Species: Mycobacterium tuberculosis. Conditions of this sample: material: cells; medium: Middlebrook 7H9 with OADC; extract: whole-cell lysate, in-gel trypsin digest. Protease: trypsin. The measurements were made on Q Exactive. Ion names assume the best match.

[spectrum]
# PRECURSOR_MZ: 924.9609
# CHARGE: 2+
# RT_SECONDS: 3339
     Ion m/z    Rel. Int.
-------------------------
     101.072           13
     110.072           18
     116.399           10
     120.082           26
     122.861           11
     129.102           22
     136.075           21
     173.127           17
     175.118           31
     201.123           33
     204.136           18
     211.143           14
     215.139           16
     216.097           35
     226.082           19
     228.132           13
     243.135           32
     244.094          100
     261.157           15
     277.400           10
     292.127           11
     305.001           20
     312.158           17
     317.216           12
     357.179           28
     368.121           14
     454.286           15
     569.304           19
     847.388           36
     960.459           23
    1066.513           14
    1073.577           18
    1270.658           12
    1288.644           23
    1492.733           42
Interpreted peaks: 244.094: b_2; 1492.733: y_13; 847.388: y_7; 216.097: a_2; 243.135: int(EI); 357.179: b_3; 120.082: imm F; 1288.644: y_11; 129.102: y_1-H2O; 136.075: imm Y; 226.082: b_2-H2O; 569.304: y_5; 110.072: imm H; 1073.577: y_9; 204.136: y_2; 215.139: int(EI-CO); 454.286: y_4; 368.121: int(DDH); 101.072: imm Q; 1270.658: y_11-H2O; 317.216: y_3; 292.127: int(GFS)
Ranked matches:
1) NEIGFSQLLYDDHIGK (secure, 99%)
Modified residues: none; Chemical formula: C83H125N21O27; Theoretical neutral mass: 1847.9054 Da; Matched intensity: 71%; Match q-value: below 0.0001; Protein's organism: Mycobacterium tuberculosis; Order not shown by the fragments: N1-E2, G4-F5, S6-Q7, Y10-D11, G15-K16